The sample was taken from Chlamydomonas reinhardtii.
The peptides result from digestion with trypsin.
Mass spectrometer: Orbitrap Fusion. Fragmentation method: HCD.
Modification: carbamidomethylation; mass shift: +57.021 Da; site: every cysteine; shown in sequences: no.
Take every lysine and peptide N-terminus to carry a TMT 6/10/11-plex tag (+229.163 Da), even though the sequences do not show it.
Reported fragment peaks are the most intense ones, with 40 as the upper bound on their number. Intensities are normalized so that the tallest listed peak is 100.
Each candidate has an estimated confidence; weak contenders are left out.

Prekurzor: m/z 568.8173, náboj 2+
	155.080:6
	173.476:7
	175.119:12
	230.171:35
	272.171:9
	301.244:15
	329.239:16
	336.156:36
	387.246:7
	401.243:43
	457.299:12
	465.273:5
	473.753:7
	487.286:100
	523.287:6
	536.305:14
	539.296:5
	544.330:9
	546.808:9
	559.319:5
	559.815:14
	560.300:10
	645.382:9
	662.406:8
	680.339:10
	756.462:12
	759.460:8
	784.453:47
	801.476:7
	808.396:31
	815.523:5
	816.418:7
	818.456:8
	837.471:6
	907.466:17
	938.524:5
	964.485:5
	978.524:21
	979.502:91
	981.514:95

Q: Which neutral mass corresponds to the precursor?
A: It comes to 1135.620 Da, via (m/z − 1.00728) × 2.

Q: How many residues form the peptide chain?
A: Residue count: 8.

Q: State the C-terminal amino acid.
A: Tyrosine, symbol Y.

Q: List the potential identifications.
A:
  VQSTRPGY (confident, 98%)

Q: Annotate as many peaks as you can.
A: 784.453: b5-NH3 | 401.243: b5^2 | 336.156: y3 | 230.171: whole tag | 808.396: y7 | 329.239: b1 | 301.244: a1 | 559.815: parent-H2O^2 | 457.299: b2 | 680.339: y6 | 560.300: parent-NH3^2 | 645.382: b4 | 544.330: b3 | 801.476: b5 | 938.524: b7-NH3

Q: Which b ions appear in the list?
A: b1, b2, b3, b4 and b5.

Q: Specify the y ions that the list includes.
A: y3, y6 and y7.

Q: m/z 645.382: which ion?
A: The peak at m/z 645.382 is the ion b4, which here means the first 4 residues (VQST), charge 1+.